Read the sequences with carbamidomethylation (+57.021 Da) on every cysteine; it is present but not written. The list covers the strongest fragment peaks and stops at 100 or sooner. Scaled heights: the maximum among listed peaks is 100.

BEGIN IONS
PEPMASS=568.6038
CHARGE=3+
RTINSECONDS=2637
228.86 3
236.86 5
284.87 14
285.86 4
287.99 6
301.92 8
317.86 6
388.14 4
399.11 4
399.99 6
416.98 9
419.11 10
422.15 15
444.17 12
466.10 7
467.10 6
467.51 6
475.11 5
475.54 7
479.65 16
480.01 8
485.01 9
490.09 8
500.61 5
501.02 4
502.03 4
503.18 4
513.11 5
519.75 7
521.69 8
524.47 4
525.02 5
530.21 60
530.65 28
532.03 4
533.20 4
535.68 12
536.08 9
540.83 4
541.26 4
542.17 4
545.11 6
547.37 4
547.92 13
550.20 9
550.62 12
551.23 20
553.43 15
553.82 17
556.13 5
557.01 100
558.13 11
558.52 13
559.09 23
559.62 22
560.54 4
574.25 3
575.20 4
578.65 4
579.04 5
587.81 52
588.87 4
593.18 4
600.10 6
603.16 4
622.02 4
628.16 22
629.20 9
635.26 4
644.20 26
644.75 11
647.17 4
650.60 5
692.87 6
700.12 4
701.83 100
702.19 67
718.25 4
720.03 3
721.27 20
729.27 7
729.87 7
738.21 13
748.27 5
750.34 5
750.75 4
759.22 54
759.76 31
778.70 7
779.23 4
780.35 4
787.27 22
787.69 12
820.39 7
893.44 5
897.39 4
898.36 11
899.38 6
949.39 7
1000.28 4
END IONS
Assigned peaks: y5 = 558.52, y8++ +DRE = 480.01, y9++ +T = 530.65, y10++ +D = 587.81, y11++ +L = 644.75, y12++ +D = 701.83, y13++ +D = 759.22
ID: WDDLDTDRENGVIR
ID confidence: 99%
Chemical formula: C71H110N22O27; Bond coverage: 7 of 13; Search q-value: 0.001; Observed mass: 1702.790 Da

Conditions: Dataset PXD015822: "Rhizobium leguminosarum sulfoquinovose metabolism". Sample species: Rhizobium cf. leguminosarum. The study examines how Rhizobium leguminosarum metabolises sulfoquinovose by comparing whole-cell proteomes of cultures grown with and without sulfoquinovose. Five biological replicates per growth condition were analysed by label-free quantification. Recorded for this sample: material: whole cell lysate; treatment: sulfoquinovose. Enzyme: trypsin. Instrument: LTQ Orbitrap Elite (fragmentation by CID). Low-resolution MS/MS; allow 0.5 m/z on fragment masses.